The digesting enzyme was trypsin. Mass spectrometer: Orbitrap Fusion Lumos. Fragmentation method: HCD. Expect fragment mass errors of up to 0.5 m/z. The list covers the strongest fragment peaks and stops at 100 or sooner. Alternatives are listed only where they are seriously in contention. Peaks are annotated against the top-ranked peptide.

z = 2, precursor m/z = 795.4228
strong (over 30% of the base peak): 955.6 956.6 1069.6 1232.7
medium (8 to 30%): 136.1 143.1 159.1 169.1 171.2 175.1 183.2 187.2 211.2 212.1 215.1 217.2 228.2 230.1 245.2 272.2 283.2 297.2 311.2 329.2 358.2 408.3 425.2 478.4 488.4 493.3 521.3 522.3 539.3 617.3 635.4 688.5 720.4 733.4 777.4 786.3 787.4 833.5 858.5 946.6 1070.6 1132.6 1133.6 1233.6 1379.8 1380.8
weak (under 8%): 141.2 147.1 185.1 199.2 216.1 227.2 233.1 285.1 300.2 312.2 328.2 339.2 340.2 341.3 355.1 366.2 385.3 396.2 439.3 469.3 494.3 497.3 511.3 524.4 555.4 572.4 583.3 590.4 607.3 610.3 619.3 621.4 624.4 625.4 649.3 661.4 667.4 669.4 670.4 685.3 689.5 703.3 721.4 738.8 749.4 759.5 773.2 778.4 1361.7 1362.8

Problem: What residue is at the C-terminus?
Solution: The residue is arginine (R).

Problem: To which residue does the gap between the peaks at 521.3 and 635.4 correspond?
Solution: They sit 114.1 apart, and that matches asparagine (N) (residue mass 114.0).

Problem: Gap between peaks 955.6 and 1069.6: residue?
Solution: Gap of 114.0 observed, consistent with residue mass 114.0 for asparagine (N).

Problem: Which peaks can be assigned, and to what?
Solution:
m/z 955.6: y9
m/z 956.6: y9 isotope
m/z 1069.6: y10
m/z 1232.7: y11
m/z 211.2: b2
m/z 1379.8: y12
m/z 688.5: y6
m/z 183.2: a2
m/z 175.1: y1
m/z 1070.6: y10 isotope
m/z 358.2: b3
m/z 1233.6: y11 isotope
m/z 136.1: immonium Y
m/z 858.5: y8
m/z 635.4: b5
m/z 1380.8: y12 isotope
m/z 493.3: a4
m/z 488.4: y4
m/z 478.4: y9++
m/z 521.3: b4
m/z 340.2: b3-H2O
m/z 689.5: y6 isotope
m/z 607.3: a5
m/z 670.4: y6-H2O
m/z 1361.7: y12-H2O

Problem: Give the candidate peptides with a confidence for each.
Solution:
* LPFYNPAVAEAIER 0.99

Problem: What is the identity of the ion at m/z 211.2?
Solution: m/z 211.2 is assigned as b2, that is, the first 2 residues (LP), charge 1+.

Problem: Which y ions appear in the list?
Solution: y1, y4, y6, y8, y9, y10, y11 and y12.

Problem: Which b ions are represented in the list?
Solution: b2, b3, b4 and b5.

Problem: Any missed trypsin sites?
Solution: None were missed.